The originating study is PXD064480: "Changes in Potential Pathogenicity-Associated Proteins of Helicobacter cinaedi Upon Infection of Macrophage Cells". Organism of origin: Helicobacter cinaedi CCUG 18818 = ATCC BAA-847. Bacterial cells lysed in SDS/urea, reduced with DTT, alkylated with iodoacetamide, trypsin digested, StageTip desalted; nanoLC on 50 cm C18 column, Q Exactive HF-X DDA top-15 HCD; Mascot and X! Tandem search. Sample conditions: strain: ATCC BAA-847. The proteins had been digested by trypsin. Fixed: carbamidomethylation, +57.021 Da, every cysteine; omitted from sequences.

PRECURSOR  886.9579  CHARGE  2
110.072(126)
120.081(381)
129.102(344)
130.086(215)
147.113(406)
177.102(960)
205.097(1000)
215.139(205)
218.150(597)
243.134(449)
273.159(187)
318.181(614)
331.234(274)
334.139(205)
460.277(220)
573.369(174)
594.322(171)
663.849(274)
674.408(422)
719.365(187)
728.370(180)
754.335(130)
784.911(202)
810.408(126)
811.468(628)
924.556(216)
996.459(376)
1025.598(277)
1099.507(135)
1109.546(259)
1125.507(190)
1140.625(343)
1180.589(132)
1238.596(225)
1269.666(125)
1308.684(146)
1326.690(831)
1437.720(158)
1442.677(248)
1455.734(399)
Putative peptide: GFLEGEDTLHTLEIAK [99%]
Elemental formula: C79H125N19O27
Calculated monoisotopic mass: 1771.8992 Da
Precursor error: +1.1 ppm
Bond coverage: 13 of 15
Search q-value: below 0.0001
Protein match: 3-phosphoshikimate 1-carboxyvinyltransferase (aroA, A0AAI8MMA3)
Position in protein: 44-59
Protein's organism: Helicobacter cinaedi
Fragment ions: immonium H at 110.072 | immonium F at 120.081 | y(1)-18 at 129.102 | y(1)-17 at 130.086 | y(1) at 147.113 | a(2) at 177.102 | b(2) at 205.097 | internal TL at 215.139 | y(2) at 218.150 | internal LE at 243.134 | b(3) at 318.181 | y(3) at 331.234 | y(4) at 460.277 | y(12)(2+) at 663.849 | y(6) at 674.408 | y(13)-18(2+) at 719.365 | y(13)(2+) at 728.370 | y(14)(2+) at 784.911 | y(7) at 811.468 | y(8) at 924.556 | y(9) at 1025.598 | b(10) at 1099.507 | y(10) at 1140.625 | y(11) at 1269.666 | y(12)-18 at 1308.684 | y(12) at 1326.690 | y(13)-18 at 1437.720 | b(13) at 1442.677 | y(13) at 1455.734